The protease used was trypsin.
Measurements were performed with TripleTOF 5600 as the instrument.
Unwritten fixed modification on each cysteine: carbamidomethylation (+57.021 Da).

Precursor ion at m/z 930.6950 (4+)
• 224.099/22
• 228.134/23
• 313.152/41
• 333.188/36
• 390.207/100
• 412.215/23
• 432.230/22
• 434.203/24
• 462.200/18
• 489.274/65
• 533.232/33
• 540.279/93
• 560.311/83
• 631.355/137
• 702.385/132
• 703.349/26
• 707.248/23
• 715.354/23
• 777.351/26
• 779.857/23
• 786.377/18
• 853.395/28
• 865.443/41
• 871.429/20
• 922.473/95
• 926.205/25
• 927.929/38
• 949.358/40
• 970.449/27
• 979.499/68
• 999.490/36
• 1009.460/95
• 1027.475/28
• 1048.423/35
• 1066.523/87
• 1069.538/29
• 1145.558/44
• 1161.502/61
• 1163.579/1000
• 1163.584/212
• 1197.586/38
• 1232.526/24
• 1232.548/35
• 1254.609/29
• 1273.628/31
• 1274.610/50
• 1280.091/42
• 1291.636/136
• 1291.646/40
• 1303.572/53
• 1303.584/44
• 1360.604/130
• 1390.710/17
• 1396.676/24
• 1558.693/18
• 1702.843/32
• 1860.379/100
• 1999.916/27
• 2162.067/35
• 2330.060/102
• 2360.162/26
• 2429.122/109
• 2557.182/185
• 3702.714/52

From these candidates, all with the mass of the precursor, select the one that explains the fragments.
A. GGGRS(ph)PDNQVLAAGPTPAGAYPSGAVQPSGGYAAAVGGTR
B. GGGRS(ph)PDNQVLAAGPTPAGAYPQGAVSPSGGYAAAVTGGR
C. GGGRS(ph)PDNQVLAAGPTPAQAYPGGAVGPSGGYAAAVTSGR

A

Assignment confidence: 99%
Peak annotations: 333.188 (y(3)); 390.207 (y(4)); 489.274 (y(5)); 560.311 (y(6)); 631.355 (y(7)); 702.385 (y(8)); 865.443 (y(9)); 922.473 (y(10)); 979.499 (y(11)); 1066.523 (y(12)); 1163.579 (y(13)); 1291.636 (y(14)); 1390.710 (y(15)); 1702.843 (y(19)); 2162.067 (y(24)); 2360.162 (y(26)); 707.248 (b(7)); 949.358 (b(9)); 1048.423 (b(10)); 1161.502 (b(11)); 1232.548 (b(12)); 1303.584 (b(13)); 1360.604 (b(14)); 1558.693 (b(16)); 779.857 (b(16)^2+); 927.929 (b(20)^2+); 1009.460 (b(21)^2+); 2330.060 (b(25)); 2429.122 (b(26)); 2557.182 (b(27)); 1145.558 (y(13)-18); 1273.628 (y(14)-18); 1274.610 (y(14)-17); 1999.916 (b(21)-18); 926.205 (p-18^4+); 1860.379 (p^2+); 228.134 (int QV); 313.152 (int QPS); 462.200 (int PSGGY); 533.232 (int PSGGYA); 540.279 (int PSGAVQ)